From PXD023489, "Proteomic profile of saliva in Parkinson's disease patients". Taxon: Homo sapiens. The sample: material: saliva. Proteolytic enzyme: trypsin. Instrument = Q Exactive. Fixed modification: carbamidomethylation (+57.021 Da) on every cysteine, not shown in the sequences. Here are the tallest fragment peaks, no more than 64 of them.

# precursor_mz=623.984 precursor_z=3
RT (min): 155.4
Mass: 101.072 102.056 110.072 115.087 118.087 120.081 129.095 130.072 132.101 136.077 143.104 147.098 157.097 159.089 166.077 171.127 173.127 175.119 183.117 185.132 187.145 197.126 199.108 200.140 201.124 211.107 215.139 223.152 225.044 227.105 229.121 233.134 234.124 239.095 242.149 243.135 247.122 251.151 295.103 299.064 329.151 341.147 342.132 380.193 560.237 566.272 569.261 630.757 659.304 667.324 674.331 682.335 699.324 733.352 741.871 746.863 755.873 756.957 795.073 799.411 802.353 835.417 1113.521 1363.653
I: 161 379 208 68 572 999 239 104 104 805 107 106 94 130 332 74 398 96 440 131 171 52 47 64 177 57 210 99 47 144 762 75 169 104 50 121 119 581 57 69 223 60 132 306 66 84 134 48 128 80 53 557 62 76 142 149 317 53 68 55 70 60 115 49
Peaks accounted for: 118.087 y_1 | 251.151 b_2 | 380.193 b_3 | 566.272 b_4 | 667.324 b_5 | 1363.653 b_11 | 682.335 b_11++ | 755.873 b_12++ | 229.121 y_2-H2O | 746.863 b_12-H2O++ | 223.152 a_2 | 199.108 int(PE-CO) | 215.139 int(IE-CO) | 227.105 int(PE) | 243.135 int(IE) | 341.147 int(PEN) | 569.261 int(PENLD) | 102.056 imm E | 110.072 imm H | 120.081 imm F | 159.089 imm W
Leading candidate: LHEWTKPENLDFIEV [firm, 99%]
Modifications: none; Bonds covered: 7 of 14; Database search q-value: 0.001; Taxon: Homo sapiens; Observed mass: 1868.930 Da; Cleavage: one end was not made by the enzyme; Order taken from the database: L1-H2, K6-D11, I13-E14